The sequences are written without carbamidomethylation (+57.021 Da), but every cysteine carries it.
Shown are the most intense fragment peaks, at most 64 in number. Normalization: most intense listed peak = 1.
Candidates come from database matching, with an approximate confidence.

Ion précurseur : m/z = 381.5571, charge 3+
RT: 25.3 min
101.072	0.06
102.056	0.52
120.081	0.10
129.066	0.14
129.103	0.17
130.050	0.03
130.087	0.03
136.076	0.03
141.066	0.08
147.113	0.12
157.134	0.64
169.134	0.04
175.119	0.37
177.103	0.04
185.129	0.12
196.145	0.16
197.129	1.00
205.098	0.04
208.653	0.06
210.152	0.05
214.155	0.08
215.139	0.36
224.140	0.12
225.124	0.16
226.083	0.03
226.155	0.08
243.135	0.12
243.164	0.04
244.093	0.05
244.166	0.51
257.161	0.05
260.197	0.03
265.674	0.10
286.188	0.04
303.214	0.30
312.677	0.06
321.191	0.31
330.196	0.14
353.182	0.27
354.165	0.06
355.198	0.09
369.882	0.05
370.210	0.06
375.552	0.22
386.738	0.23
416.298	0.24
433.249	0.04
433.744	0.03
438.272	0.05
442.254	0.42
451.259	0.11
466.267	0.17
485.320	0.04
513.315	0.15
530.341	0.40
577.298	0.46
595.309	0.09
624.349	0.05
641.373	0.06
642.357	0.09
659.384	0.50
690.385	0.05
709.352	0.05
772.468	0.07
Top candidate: QLEIENLKR
Certainty: confident, 99%
Mods: none; Theoretical neutral mass: 1141.6455 Da; Error: +3.4 ppm; Intensity explained: 58%; Measured neutral mass: 1141.649 Da; Cleavage: one end was not made by the enzyme; Order taken from the database: Q1-L2
Peak annotations: 101.072 (a1+), 102.056 (imm. E), 175.119 (y1+), 208.653 (y3++), 214.155 (a2+), 215.139 (internal LE-CO), 224.140 (b2-H2O+), 225.124 (b2-NH3+), 226.083 (internal EN-H2O), 243.135 (internal LE), 244.093 (internal EN), 257.161 (y4-NH3++), 265.674 (y4++), 286.188 (y2-NH3+), 303.214 (y2+), 321.191 (y5-H2O++), 330.196 (y5++), 353.182 (b3-H2O+), 354.165 (b3-NH3+), 375.552 (precursor-H2O+++), 386.738 (y6++), 416.298 (y3+), 442.254 (y7-H2O++), 451.259 (y7++), 466.267 (b4-H2O+), 513.315 (y4-NH3+), 530.341 (y4+), 595.309 (b5-H2O+), 641.373 (y5-H2O+), 642.357 (y5-NH3+), 659.384 (y5+), 709.352 (b6-H2O+), 772.468 (y6+)

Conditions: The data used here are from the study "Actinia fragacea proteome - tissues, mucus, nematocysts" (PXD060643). organism=Actinia fragacea. The sample: extract: SDT buffer protein extract, trypsin digest. Cleaved with trypsin. Acquired on Q Exactive HF with HCD.